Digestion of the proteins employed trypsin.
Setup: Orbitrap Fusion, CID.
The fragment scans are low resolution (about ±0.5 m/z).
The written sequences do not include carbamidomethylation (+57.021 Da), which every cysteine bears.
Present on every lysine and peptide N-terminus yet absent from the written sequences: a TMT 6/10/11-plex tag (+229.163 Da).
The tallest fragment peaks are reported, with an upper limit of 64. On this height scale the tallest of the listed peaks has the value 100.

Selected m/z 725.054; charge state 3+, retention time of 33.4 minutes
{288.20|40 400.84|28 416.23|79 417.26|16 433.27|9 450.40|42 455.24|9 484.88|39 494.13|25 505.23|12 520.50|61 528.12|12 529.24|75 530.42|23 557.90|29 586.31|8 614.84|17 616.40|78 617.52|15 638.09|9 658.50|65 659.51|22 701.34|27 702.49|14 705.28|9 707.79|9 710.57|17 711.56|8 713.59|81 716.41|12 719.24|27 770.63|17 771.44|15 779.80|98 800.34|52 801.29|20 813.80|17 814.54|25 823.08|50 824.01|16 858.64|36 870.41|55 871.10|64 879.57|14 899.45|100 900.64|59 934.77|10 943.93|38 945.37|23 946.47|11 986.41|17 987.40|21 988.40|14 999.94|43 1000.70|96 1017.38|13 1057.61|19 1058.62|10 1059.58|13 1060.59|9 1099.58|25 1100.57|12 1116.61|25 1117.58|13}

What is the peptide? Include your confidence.
DCPVVVSAGNSELSLQLR - near certain

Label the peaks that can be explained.
- y2, 288.20
- y3, 416.23
- y4, 529.24
- y5, 616.40
- y7, 858.64
- y8, 945.37
- y9, 1059.58
- y10, 1116.61
- y12++, 638.09
- b2, 505.23
- b4, 701.34
- b5, 800.34
- b6, 899.45
- b7, 986.41
- b8, 1057.61
- b9++, 557.90
- b10++, 614.84
- b11++, 658.50
- b13++, 779.80
- b14++, 823.08
- b15++, 879.57
- b16++, 943.93
- b17++, 999.94
- y10-NH3, 1099.58
- b15-H2O++, 870.41
- precursor-H2O+++, 719.24
- y3 13C, 417.26
- y5 13C, 617.52
- b4 13C, 702.49
- b5 13C, 801.29
- b6 13C, 900.64
- y8 13C, 946.47
- b8 13C, 1058.62
- y9 13C, 1060.59
- y10-NH3 13C, 1100.57
- y10 13C, 1117.58

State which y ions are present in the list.
y2, y3, y4, y5, y7, y8, y9, y10 and y12.

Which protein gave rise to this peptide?
Sorting nexin-17 (SNX17, Q15036), residues 285 to 302.

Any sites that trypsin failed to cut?
No missed sites.